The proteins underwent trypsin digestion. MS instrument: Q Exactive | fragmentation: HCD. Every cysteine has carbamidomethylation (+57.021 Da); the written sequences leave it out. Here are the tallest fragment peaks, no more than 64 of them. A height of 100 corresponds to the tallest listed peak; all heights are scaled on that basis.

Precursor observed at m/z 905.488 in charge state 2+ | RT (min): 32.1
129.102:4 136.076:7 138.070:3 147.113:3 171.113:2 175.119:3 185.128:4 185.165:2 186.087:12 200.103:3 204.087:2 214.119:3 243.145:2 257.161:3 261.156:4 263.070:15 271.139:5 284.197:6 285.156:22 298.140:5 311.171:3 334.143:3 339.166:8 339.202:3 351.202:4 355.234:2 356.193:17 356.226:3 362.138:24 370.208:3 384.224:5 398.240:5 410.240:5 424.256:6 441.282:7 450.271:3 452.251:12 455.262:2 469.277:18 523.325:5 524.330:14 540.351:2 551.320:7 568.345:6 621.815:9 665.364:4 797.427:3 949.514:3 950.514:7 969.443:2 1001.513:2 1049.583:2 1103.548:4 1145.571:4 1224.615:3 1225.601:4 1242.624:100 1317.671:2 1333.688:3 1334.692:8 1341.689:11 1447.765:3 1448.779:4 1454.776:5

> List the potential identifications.
ANVALVPGSGFGTDIHVR
ID confidence: 0.98

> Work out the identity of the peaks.
m/z 1242.62: y12
m/z 285.16: b3
m/z 469.28: b5
m/z 356.19: b4
m/z 524.33: y4
m/z 186.09: b2
m/z 452.25: b5-NH3
m/z 1341.69: y13
m/z 621.82: y12^2+
m/z 339.17: b4-NH3
m/z 551.32: b6-NH3
m/z 441.28: a5
m/z 284.20: internal-VAL
m/z 568.35: b6
m/z 398.24: internal-NVAL
m/z 1454.78: y14
m/z 1145.57: y11
m/z 185.13: internal-AL
m/z 1225.60: y12-NH3
m/z 214.12: internal-NV
m/z 175.12: y1
m/z 1224.62: y12-H2O
m/z 257.16: a3
m/z 797.43: y7
m/z 540.35: a6
m/z 1001.51: y9
m/z 171.11: internal-VA

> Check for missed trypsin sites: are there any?
None were missed.

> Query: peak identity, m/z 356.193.
m/z 356.193 = b4; the first 4 residues (ANVA), charge 1+.

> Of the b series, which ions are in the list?
b2, b3, b4, b5 and b6.

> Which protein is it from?
Aminotransferase (Cthe_0755, A3DDG1, Acetivibrio thermocellus), residues 355 to 372.